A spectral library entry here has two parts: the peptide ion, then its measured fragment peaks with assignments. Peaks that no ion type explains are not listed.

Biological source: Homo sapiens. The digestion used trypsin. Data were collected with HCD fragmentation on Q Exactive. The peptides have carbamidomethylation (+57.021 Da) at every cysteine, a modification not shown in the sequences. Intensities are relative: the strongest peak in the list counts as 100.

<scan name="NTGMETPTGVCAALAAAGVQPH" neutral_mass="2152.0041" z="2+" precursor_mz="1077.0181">
<mass>156.08 216.10 235.12 253.13 258.14 273.12 325.19 364.16 537.28 608.31 679.35 750.39 863.46 1165.57 1519.76</mass>
<int>23 51 31 62 17 38 17 24 25 29 27 28 20 40 100</int>
<annotation>"y1" "b2" "y2-H2O" "y2" "internal TGV" "b3" "internal VQP" "y3-NH3" "y5" "y6" "y7" "y8" "y9" "y12" "y16"</annotation>
</scan>
Estimated confidence: strong, 90%

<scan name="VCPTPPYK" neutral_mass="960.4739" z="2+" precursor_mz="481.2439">
<mass>70.07 72.08 84.08 129.10 130.09 133.04 136.08 147.11 232.11 260.11 310.18 351.69 358.17 407.23 486.27 504.28 605.32 684.36 702.38</mass>
<int>47 72 13 19 11 16 41 23 16 20 5 6 5 17 8 100 6 6 22</int>
<annotation>"immonium P" "immonium V" "immonium K-NH3" "y1-H2O" "y1-NH3" "immonium C(cam)" "immonium Y" "y1" "a2" "b2" "y2" "y6(2+)" "internal PPY" "y3" "y4-H2O" "y4" "y5" "y6-H2O" "y6"</annotation>
</scan>
Estimated confidence: very strong, 99%